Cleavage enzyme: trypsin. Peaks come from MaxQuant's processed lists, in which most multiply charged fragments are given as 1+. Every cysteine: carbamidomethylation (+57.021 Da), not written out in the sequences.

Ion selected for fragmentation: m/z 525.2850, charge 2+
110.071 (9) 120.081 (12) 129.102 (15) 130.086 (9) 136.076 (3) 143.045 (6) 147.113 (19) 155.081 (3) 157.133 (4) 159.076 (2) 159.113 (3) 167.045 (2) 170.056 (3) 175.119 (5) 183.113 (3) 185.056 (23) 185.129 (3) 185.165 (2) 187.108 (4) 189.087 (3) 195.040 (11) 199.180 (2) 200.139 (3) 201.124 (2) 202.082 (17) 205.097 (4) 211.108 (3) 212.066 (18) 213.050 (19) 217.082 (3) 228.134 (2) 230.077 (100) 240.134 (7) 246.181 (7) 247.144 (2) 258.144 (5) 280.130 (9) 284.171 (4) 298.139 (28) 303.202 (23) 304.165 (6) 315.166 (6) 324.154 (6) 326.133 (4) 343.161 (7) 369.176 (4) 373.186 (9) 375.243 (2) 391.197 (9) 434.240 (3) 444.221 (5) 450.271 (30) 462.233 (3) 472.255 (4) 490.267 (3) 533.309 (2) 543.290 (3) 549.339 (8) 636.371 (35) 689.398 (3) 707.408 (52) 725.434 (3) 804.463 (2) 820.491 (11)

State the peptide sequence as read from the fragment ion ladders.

The uncharged mass of the precursor at m/z 525.2850 (2+) is 1048.555 Da.

y-ion series, C-terminus onward, starting at 19.018 (water plus a proton):
y1 147.113: +128.095 = K
y2 246.181: +99.068 = V
y3 303.202: +57.021 = G
y4 450.271: +147.069 = F
y5 549.339: +99.068 = V
y6 636.371: +87.032 = S
y7 707.408: +71.037 = A
y8 820.491: +113.083 = L/I
Subtract the last y ion from the whole peptide (MH+): 229.07 = a gap consistent with D + N

b ions: N-terminus first, starting mass one proton (1.007):
b2 230.077: +229.070 = a gap consistent with D + N
b3 343.161: +113.084 = L/I

Putting the steps together: [229.070 Da]LASVFGVK. This is not a full sequence. L is written for L/I.

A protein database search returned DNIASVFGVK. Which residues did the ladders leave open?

DN accounts for the 229.070 gap (calc. 229.070).
Total: 1048.555 Da calculated, 1048.555 Da from the precursor.

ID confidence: very high
Assignments: [(120.081, "immonium F"), (129.102, "y1-H2O"), (130.086, "y1-NH3"), (147.113, "y1"), (157.133, "internal-IA-CO"), (159.076, "internal-AS"), (159.113, "internal-SV-CO"), (185.129, "internal-IA"), (187.108, "internal-SV"), (200.139, "internal-NI-CO"), (202.082, "a2"), (205.097, "internal-FG"), (212.066, "b2-H2O"), (213.050, "b2-NH3"), (228.134, "internal-NI"), (230.077, "b2"), (240.134, "internal-ASV-H2O"), (246.181, "y2"), (247.144, "internal-VF"), (258.144, "internal-ASV"), (303.202, "y3"), (304.165, "internal-VFG"), (315.166, "a3"), (326.133, "b3-NH3"), (343.161, "b3"), (391.197, "internal-SVFG"), (450.271, "y4"), (549.339, "y5"), (636.371, "y6"), (689.398, "y7-H2O"), (707.408, "y7"), (820.491, "y8")]